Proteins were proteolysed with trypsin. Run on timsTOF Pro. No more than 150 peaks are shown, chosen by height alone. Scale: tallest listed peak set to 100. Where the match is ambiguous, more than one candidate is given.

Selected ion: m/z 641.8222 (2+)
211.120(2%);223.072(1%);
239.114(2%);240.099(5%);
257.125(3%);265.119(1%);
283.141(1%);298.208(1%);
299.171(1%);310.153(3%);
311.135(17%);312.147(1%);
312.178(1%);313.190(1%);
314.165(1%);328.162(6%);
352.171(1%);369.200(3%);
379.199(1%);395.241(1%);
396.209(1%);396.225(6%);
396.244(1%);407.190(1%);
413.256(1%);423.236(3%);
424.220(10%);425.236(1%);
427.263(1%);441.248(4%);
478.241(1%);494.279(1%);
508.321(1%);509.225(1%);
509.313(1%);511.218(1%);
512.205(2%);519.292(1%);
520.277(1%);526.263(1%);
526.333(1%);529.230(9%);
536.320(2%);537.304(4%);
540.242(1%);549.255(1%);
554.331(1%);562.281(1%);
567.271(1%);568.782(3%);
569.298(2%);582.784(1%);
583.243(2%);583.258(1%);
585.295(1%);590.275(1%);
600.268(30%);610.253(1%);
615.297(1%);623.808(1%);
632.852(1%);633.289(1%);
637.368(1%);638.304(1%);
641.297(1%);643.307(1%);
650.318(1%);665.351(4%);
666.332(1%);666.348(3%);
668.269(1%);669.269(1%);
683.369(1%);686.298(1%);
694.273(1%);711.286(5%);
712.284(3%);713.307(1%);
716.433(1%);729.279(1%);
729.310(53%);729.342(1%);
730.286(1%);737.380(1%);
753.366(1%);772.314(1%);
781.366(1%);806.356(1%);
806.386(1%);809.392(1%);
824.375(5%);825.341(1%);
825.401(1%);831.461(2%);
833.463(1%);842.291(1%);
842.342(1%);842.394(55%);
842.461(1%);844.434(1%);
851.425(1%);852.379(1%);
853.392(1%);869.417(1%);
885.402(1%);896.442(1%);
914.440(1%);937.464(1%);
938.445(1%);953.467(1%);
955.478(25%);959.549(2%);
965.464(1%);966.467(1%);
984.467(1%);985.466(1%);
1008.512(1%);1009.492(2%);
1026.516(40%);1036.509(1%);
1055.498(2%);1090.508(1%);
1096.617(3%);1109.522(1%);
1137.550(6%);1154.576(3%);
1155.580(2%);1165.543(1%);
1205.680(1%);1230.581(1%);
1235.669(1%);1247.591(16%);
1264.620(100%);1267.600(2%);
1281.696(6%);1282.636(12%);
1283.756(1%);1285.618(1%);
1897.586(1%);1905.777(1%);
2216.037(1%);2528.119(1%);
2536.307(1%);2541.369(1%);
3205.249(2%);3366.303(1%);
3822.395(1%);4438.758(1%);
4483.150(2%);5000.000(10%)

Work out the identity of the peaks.
312.178 = y2+ | 369.200 = y3+ | 529.230 = y4+ | 600.268 = y5+ | 729.310 = y6+ | 842.394 = y7+ | 955.478 = y8+ | 478.241 = y8++ | 1026.516 = y9+ | 1154.576 = y10+ | 257.125 = b2+ | 328.162 = b3+ | 441.248 = b4+ | 554.331 = b5+ | 683.369 = b6+ | 914.440 = b8+ | 352.171 = y3-NH3+ | 511.218 = y4-H2O+ | 512.205 = y4-NH3+ | 583.243 = y5-NH3+ | 937.464 = y8-H2O+ | 938.445 = y8-NH3+ | 1008.512 = y9-H2O+ | 1009.492 = y9-NH3+ | 1137.550 = y10-NH3+ | 568.782 = y10-H2O++ | 239.114 = b2-H2O+ | 240.099 = b2-NH3+ | 310.153 = b3-H2O+ | 311.135 = b3-NH3+ | 423.236 = b4-H2O+ | 424.220 = b4-NH3+ | 536.320 = b5-H2O+ | 537.304 = b5-NH3+ | 737.380 = b7-NH3+ | 1090.508 = b10-H2O+ | 526.333 = a5+ | 1282.636 = precursor+ | 313.190 = int(QAL) | 1155.580 = y10+ isotope

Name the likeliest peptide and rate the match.
QQALLEAC[Carbamidomethyl]GHR (high)
Further peaks fit a co-eluting peptide: GQHKDILESVR, 2+, precursor 641.35. Ions: 716.433 = y6+ | 831.461 = y7+ | 959.549 = y8+ | 1096.617 = y9+